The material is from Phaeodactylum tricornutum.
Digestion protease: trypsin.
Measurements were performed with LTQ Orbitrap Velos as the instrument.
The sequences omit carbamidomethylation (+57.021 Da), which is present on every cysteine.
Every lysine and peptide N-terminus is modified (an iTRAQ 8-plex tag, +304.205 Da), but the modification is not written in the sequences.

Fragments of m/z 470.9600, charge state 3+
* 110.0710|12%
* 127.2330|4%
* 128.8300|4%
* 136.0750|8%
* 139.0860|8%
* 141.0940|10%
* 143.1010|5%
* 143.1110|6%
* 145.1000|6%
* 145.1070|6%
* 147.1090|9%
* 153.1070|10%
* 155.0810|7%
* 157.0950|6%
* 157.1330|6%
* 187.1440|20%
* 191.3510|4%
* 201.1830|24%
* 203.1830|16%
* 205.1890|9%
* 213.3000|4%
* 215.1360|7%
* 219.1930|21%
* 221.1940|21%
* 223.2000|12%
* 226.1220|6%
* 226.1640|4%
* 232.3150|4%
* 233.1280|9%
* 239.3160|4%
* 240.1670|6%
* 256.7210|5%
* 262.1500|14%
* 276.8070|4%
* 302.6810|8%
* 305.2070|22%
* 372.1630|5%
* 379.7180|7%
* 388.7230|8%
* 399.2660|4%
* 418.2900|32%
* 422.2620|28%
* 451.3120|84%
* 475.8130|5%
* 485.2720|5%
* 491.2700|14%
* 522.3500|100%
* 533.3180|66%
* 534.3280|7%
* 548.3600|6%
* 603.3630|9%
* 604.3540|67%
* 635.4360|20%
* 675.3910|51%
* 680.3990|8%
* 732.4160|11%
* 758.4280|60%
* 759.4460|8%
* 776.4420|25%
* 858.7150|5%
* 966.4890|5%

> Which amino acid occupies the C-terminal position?
K = lysine.

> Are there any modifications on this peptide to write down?
No.

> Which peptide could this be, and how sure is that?
IDAATLAK
Chance of being right: 99%

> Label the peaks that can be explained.
y1 at 451.3120 | y1^2 at 226.1640 | y2 at 522.3500 | y3 at 635.4360 | b1 at 418.2900 | b2 at 533.3180 | b3 at 604.3540 | b4 at 675.3910 | b5 at 776.4420 | b5-H2O at 758.4280 | int TL-CO at 187.1440 | int TL at 215.1360 | intact tag at 305.2070

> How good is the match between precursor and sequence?
m/z (calc) = 470.9641; error = -8.6 ppm.